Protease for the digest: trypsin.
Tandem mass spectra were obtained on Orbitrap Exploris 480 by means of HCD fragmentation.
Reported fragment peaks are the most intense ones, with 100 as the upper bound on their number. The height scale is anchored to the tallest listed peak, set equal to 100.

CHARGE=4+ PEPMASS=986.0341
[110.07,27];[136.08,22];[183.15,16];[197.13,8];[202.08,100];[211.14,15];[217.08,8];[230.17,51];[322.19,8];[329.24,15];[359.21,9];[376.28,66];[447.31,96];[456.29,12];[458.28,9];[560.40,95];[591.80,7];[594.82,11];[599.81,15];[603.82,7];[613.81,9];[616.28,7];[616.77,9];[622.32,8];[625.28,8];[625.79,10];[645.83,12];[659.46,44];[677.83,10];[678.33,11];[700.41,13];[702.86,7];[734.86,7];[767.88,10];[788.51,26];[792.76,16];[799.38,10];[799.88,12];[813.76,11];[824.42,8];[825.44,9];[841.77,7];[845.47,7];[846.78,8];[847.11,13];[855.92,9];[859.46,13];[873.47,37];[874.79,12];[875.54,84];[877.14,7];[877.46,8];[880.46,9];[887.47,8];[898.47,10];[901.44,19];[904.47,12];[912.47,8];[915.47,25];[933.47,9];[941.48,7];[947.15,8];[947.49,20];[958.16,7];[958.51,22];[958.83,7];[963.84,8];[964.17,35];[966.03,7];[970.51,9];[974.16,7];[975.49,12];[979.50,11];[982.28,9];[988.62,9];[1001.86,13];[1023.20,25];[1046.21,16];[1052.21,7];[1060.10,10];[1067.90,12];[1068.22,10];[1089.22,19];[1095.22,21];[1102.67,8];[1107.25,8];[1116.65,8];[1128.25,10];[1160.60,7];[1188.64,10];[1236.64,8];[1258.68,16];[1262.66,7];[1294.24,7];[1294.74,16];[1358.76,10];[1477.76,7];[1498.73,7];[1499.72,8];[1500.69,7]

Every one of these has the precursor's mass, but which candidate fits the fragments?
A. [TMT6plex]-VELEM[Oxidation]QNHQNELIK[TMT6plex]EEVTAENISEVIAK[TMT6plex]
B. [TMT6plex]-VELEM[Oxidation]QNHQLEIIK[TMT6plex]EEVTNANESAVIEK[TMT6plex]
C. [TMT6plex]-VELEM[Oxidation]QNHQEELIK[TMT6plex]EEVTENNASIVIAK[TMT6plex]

Answer: A

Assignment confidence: 0.99
Ions assigned: Imm-H 110.07, cleaved tag 230.17, b1 329.24, y1 376.28, y2 447.31, b2 458.28, y3 560.40, b8++ 613.81, y4 659.46, b9++ 677.83, b9++ 13C 678.33, b4 700.41, b10++ 734.86, y5 788.51, b11++ 799.38, b11++ 13C 799.88, b16+++ 813.76, b17+++ 846.78, b17+++ 13C 847.11, b12++ 855.92, y6 875.54, b18+++ 880.46, b13++ 912.47, b20+++ 947.15, b20+++ 13C 947.49, y7 988.62, y8 1102.67, y19++ 1294.24, y19++ 13C 1294.74